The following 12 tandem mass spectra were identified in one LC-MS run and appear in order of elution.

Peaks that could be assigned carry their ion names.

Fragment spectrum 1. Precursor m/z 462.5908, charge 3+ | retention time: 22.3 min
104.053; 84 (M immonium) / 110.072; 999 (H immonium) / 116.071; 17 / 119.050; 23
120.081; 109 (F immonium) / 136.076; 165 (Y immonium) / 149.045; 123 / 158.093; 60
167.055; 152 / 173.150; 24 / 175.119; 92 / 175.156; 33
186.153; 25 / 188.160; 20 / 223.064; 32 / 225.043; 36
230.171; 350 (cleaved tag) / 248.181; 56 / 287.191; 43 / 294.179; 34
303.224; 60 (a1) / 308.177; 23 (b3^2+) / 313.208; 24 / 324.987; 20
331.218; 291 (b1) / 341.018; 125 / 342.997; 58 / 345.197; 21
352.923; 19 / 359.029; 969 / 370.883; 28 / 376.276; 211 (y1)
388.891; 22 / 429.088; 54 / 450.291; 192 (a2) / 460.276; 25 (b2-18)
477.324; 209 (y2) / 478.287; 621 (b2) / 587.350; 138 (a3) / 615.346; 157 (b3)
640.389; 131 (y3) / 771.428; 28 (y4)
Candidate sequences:
1) (+229.16)-TFHMYTK(+229.16), confident, 99%
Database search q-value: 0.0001; Organism: Danio rerio

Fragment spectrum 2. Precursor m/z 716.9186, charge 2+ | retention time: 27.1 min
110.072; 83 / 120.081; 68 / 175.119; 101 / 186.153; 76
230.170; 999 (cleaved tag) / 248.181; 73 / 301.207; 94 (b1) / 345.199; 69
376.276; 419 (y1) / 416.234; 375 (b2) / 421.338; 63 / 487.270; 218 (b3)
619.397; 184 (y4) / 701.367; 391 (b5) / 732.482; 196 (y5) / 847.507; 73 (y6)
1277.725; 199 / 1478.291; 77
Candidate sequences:
1) (+229.16)-ADAVDLSGVK(+229.16), confident, 99%
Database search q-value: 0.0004; Organism: Danio rerio

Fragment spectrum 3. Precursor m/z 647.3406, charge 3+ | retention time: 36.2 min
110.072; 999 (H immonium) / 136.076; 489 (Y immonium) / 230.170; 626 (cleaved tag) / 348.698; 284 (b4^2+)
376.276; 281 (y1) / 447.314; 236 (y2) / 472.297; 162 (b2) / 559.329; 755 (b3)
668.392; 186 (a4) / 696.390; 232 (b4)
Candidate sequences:
1) (+229.16)-EISHYFSADDVAK(+229.16), probable, 90%
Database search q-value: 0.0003; Organism: Danio rerio

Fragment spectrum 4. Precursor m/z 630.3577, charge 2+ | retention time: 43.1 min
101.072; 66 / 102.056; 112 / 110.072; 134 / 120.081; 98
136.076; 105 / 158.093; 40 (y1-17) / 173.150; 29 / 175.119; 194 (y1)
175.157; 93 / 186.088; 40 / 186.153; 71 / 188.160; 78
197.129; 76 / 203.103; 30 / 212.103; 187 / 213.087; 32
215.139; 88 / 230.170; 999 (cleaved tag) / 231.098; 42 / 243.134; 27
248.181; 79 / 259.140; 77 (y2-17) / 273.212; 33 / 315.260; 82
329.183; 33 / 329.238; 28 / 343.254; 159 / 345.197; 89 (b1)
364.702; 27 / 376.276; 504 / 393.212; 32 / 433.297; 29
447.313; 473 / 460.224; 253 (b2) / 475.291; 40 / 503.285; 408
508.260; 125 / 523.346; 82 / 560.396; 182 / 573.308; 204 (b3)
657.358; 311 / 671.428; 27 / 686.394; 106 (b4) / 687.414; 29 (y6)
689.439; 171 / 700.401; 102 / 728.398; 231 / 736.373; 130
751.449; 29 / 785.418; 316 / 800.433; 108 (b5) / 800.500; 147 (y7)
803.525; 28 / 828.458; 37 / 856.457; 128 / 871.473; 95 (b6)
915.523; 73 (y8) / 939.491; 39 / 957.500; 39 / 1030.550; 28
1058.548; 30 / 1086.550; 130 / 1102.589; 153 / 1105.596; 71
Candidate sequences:
1) (+229.16)-DDIINAITR, confident, 99%
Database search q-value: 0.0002; Organism: Danio rerio

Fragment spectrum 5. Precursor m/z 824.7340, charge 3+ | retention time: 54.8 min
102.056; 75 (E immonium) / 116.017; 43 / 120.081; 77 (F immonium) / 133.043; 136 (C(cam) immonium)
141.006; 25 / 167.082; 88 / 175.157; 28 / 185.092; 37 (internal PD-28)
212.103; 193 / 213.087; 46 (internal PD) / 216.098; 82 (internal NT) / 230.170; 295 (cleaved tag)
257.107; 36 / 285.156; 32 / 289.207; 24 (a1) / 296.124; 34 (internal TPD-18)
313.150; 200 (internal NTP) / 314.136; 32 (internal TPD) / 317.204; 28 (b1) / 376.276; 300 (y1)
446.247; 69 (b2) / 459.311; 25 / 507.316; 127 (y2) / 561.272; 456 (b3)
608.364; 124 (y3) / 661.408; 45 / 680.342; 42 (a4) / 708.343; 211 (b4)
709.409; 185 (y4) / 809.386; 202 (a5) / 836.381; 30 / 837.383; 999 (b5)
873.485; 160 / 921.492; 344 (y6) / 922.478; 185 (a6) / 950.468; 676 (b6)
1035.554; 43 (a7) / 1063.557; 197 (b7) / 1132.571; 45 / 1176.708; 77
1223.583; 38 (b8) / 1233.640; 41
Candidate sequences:
1) (+229.16)-SEDFELIC(+57.02)P(+15.99)NTPDTTMK(+229.16), confident, 98%
Organism: Danio rerio

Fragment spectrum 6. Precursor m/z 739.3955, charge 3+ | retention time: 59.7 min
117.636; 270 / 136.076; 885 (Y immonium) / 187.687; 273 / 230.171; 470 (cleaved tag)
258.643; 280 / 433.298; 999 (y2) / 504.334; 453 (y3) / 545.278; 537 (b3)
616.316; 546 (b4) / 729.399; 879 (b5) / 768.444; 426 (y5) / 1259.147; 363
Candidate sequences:
1) (+229.16)-EADAITLDGGYIYTAGK(+229.16), probable, 90%
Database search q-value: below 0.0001; Organism: Danio rerio

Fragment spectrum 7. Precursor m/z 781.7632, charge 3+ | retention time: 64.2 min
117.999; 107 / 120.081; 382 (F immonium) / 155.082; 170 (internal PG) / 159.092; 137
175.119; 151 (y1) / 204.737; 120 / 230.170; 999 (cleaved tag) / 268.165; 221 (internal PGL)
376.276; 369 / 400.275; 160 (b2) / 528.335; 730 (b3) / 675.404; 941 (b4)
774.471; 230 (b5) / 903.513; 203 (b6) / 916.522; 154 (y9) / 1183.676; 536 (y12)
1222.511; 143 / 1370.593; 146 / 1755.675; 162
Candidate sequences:
1) (+229.16)-AVQFVEEQPGLVQTGLGSVR, probable, 90%
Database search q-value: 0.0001; Organism: Danio rerio

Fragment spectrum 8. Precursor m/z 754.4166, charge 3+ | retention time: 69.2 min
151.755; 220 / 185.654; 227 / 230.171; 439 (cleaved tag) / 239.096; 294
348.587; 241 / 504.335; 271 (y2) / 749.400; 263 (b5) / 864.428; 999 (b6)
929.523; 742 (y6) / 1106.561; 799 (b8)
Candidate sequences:
1) (+229.16)-IYGADDIELLPEAQQK(+229.16), probable, 90%
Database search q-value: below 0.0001; Organism: Danio rerio

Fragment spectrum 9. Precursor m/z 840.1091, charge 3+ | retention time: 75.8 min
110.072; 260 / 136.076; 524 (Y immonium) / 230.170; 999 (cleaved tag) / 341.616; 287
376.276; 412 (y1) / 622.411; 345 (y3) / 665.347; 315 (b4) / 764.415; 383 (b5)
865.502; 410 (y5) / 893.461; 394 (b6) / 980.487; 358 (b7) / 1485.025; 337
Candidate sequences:
1) (+229.16)-SYNAVESYNSPVINEVFK(+229.16), probable, 90%
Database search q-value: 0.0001; Organism: Danio rerio

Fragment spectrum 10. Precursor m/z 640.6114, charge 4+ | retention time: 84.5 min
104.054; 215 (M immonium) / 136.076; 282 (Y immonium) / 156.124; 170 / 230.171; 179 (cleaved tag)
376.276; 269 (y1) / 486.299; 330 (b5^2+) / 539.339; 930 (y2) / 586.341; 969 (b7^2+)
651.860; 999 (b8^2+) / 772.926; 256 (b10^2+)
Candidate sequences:
1) (+229.16)-AK(+229.16)PTDAEMLEIYSLYK(+229.16), probable, 90%
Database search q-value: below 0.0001; Organism: Danio rerio

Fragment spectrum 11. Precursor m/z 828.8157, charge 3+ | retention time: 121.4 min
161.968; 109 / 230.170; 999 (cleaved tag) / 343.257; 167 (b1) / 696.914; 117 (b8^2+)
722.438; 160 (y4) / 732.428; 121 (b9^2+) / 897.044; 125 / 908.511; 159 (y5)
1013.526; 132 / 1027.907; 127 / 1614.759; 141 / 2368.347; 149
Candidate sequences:
1) (+229.16)-LSTLDK(+229.16)FEAIWAQFK(+229.16), probable, 90%
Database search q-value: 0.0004; Organism: Danio rerio

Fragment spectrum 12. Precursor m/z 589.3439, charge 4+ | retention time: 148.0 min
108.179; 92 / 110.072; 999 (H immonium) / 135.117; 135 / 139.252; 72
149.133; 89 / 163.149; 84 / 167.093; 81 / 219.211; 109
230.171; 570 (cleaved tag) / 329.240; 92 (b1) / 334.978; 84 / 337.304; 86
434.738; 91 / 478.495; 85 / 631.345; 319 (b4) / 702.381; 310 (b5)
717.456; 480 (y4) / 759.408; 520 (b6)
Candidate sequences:
1) (+229.16)-VMGNAGHPSSLK(+229.16)PIMK(+229.16), probable, 90%
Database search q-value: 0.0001

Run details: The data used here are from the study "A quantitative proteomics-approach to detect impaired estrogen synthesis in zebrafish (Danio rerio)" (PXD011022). Material from Danio rerio was analysed. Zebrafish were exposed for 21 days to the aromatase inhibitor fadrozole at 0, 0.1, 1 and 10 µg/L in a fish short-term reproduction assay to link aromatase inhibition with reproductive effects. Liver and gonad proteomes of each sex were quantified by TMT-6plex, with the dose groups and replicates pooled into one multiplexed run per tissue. Sample details: material: testis; time: 21 days exposure. The protein sample was treated with trypsin for digestion. Acquisition instrument: Q Exactive.